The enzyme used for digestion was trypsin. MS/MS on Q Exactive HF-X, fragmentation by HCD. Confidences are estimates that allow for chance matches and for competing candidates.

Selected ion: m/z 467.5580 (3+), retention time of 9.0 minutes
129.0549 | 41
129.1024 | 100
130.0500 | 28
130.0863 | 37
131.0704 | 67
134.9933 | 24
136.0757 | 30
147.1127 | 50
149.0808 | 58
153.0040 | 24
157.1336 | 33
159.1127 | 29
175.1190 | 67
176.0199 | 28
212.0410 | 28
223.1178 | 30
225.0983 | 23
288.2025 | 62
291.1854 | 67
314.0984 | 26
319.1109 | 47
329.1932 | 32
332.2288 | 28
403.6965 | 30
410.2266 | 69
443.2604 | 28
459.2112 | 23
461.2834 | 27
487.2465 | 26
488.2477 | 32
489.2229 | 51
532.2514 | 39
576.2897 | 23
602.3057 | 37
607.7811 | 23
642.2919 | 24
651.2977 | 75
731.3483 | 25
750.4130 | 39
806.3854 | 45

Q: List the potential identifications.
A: VSEEMEDHRLR - firm, 99%

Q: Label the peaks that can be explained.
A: 159.1127 is a2+; 175.1190 is y1+; 288.2025 is y2+; 291.1854 is y4++; 607.7811 is y9++; 642.2919 is y10-H2O++; 651.2977 is y10++

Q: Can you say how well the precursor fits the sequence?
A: Expected m/z 467.5577; deviation +0.5 ppm.